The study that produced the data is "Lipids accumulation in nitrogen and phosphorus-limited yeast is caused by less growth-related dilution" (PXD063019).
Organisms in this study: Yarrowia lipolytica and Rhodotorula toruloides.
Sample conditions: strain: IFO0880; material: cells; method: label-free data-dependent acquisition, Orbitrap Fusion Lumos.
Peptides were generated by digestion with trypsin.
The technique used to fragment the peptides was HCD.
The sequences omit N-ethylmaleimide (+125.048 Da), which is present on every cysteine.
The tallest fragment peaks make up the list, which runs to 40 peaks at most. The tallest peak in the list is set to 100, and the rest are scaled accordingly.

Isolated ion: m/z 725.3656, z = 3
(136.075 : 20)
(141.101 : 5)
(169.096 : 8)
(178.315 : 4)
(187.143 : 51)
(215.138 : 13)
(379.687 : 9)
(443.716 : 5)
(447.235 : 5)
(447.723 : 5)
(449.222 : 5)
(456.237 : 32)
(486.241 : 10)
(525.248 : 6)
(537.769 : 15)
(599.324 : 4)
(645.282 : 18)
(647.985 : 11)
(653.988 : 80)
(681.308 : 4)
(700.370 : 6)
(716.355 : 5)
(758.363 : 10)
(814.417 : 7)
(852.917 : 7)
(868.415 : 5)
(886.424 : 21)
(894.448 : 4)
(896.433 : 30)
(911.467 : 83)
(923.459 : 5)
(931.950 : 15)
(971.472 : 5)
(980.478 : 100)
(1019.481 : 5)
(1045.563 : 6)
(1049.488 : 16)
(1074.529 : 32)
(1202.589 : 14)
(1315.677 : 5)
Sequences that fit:
1) TLPASSSSQLQYPNTLSSHR	very strong, 99%
Modifications: none
Chemical formula: C92H148N28O33
Calculated mass: 2173.0764 Da
Error: -0.6 ppm
Peptide ends: one end was not made by the enzyme
Residues the ladder does not order: T1-L2, S6-Q9, S17-R20
What each peak is: 136.075 is imm. Y; 141.101 is int(PA-CO); 169.096 is int(PA); 187.143 is a2; 215.138 is b2; 447.235 is y8-H2O++; 447.723 is y8-NH3++; 456.237 is y8++; 486.241 is y4; 537.769 is y9++; 599.324 is y5; 653.988 is y18+++; 700.370 is y6; 814.417 is y7; 852.917 is y15++; 894.448 is y8-NH3; 896.433 is y16++; 911.467 is y8; 931.950 is y17++; 971.472 is y18-H2O++; 980.478 is y18++; 1074.529 is y9; 1202.589 is y10; 1315.677 is y11